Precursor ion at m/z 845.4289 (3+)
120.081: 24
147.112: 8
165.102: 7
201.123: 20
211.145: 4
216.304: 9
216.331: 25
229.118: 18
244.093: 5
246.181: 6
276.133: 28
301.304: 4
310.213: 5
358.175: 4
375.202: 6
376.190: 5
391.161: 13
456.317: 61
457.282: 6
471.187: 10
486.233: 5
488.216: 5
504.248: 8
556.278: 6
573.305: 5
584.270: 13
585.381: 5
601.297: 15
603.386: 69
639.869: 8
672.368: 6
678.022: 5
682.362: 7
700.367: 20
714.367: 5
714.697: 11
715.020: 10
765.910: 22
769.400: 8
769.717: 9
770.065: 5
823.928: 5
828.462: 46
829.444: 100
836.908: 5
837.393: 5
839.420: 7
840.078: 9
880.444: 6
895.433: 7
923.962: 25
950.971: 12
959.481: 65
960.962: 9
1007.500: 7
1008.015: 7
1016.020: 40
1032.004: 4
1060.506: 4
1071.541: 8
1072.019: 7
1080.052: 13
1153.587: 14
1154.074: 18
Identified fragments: 147.112 [y1 +K], 639.869 [y11(2+)], 765.910 [y13(2+) +HD], 880.444 [y15(2+) +ND], 923.962 [y16(2+) +S], 959.481 [y17(2+) +A], 1016.020 [y18(2+) +I], 1080.052 [y19(2+) +Q], 1153.587 [y20(2+) +F], 229.118 [b2 +EV], 376.190 [b3 +F], 504.248 [b4 +Q], 950.971 [y17-NH3(2+)], 1007.500 [y18-NH3(2+)], 1071.541 [y19-NH3(2+)], 358.175 [b3-H2O], 486.233 [b4-H2O], 201.123 [a2], 839.420 [parent-H2O(3+)], 375.202 [VFQ internal], 120.081 [imm F]
Call: EVFQIASNDHDAAINRYSRLSK (confidence 90%)
PTMs: none
Molecular formula: C109H172N34O36
Error: -1.0 ppm
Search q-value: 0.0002
Observed mass: 2533.265 Da

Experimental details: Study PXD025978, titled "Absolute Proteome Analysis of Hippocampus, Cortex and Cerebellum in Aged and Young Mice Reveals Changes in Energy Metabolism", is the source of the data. Organism(s): Mus musculus. Sample conditions: strain: C57BL/10J; extract: SDS lysate, MED FASP LysC and trypsin digest. Digestion enzyme: trypsin. Note that the data were acquired on Q Exactive HF with HCD fragmentation.